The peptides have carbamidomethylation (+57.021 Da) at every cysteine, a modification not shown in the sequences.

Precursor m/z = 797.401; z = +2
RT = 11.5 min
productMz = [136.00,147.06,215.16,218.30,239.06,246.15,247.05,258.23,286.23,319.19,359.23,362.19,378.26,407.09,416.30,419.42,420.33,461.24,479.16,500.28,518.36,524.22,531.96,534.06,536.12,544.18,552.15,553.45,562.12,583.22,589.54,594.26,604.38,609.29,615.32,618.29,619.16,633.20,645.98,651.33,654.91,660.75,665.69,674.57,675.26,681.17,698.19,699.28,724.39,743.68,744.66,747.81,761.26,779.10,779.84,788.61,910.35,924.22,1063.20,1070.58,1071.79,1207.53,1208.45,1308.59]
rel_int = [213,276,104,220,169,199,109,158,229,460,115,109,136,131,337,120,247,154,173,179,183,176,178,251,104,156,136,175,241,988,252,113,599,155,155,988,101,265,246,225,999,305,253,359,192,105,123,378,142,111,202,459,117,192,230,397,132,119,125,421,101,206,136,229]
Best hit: VWTHCQTQHGIVK
Conf.: 99%
Share of listed intensity explained: 41%; Backbone bonds with an ion: 11 of 12; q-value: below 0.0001; Source protein: Zinc finger and BTB domain-containing protein 21 (ZBTB21, Q9ULJ3); Residues whose order the peaks leave open: Q6-T7
Explained peaks: 147.06 is y1, 246.15 is y2, 258.23 is a2, 286.23 is b2, 359.23 is y3 or a3, 416.30 is y4, 524.22 is b4, 553.45 is y5, 604.38 is y10++, 618.29 is b10++, 654.91 is y11++, 681.17 is y6, 747.81 is y12++, 788.61 is p-H2O++, 910.35 is y8, 1070.58 is y9, 1207.53 is y10, 1208.45 is y10 isotope, 1308.59 is y11

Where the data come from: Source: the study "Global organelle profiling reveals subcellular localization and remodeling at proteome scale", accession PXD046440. The study covers Homo sapiens and Human coronavirus OC43. Recorded for this sample: strain: HEK293; material: cells. Protease for the digest: trypsin. Run on Orbitrap Fusion Lumos, fragmented with HCD. MS2 resolution: low (0.5 m/z tolerance).